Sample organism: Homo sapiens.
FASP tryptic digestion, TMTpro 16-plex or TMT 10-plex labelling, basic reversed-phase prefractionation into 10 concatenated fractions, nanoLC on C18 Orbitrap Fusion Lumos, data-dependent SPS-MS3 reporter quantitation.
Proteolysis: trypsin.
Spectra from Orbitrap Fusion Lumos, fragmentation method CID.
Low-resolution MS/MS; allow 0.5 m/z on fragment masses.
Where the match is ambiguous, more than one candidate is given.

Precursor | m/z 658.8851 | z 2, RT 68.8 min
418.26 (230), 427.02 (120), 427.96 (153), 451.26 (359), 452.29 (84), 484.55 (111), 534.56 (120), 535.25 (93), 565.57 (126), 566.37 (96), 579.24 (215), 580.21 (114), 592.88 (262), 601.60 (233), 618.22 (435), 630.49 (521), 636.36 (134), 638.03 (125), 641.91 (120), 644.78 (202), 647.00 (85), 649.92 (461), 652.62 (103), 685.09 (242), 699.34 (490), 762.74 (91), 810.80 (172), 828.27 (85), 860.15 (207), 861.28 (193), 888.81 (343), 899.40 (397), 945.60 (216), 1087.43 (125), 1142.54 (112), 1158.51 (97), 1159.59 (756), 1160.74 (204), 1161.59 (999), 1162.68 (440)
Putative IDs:
1. [+304.2071]-LAEWGPLAR | confident
Modified residues: a TMTpro tag on the N-terminus | Calculated mass: 1315.7573 Da | Mass error: -1.3 ppm | Matched intensity: 23% | Bond coverage: 4 of 8 | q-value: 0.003 | Taxon: Homo sapiens | Measured neutral mass: 1315.756 Da | Stretches of unproven order: W4-A8
Assigned peaks: 418.26 is b(1), 618.22 is b(3), 649.92 is precursor-H2O++, 699.34 is y(6), 828.27 is y(7), 899.40 is y(8), 1142.54 is b(8)